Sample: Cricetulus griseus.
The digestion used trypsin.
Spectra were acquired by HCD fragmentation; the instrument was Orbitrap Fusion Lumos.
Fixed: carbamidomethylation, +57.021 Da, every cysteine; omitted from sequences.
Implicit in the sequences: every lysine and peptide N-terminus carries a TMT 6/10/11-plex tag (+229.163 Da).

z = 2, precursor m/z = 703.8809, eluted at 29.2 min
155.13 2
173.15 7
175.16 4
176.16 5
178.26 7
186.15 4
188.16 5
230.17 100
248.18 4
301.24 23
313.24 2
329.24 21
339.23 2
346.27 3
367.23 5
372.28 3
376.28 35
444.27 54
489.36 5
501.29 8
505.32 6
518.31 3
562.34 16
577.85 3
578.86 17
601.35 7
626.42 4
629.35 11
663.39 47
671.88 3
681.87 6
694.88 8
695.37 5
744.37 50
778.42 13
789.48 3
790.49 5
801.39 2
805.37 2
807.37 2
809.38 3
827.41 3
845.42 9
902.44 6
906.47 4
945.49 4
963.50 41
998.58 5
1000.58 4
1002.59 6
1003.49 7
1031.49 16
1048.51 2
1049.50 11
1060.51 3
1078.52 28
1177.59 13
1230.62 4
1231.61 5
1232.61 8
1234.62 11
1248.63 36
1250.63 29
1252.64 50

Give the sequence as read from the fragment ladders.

The 2+ precursor at m/z 703.8809 corresponds to a neutral mass of 1405.747 Da.

y series, C-terminal residue first, counted from water plus a proton (19.018):
y1 376.28: +357.26 = K(+229.16)
y2 505.32: +129.04 = E
y3 562.34: +57.02 = G
y4 663.39: +101.05 = T
y5 778.42: +115.03 = D
y6 906.47: +128.05 = Q
y7 963.50: +57.03 = G
y8 1078.52: +115.02 = D
Interval from the last y ion to the full peptide (MH+): 328.23 = V with the terminal +229.16

b series, N-terminal residue first, counted from a proton (1.007):
b1 329.24: +328.23 = V with the terminal +229.16
b2 444.27: +115.03 = D
b3 501.29: +57.02 = G
b4 629.35: +128.06 = Q
b5 744.37: +115.02 = D
b6 845.42: +101.05 = T
b7 902.44: +57.02 = G
b8 1031.49: +129.05 = E
Last b -> MH+ - H2O (whole peptide): 357.25 = K(+229.16)

matched_peptide = VDGQDTGEK; calculated_mass = 1405.745 Da.

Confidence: 99%
Ion assignments:
m/z 230.17: whole tag
m/z 301.24: a1
m/z 329.24: b1
m/z 376.28: y1
m/z 444.27: b2
m/z 501.29: b3
m/z 505.32: y2
m/z 562.34: y3
m/z 601.35: a4
m/z 629.35: b4
m/z 663.39: y4
m/z 694.88: parent-H2O²⁺
m/z 695.37: parent-NH3²⁺
m/z 744.37: b5
m/z 778.42: y5
m/z 827.41: b6-H2O
m/z 845.42: b6
m/z 902.44: b7
m/z 906.47: y6
m/z 945.49: y7-H2O
m/z 963.50: y7
m/z 1003.49: a8
m/z 1031.49: b8
m/z 1060.51: y8-H2O
m/z 1078.52: y8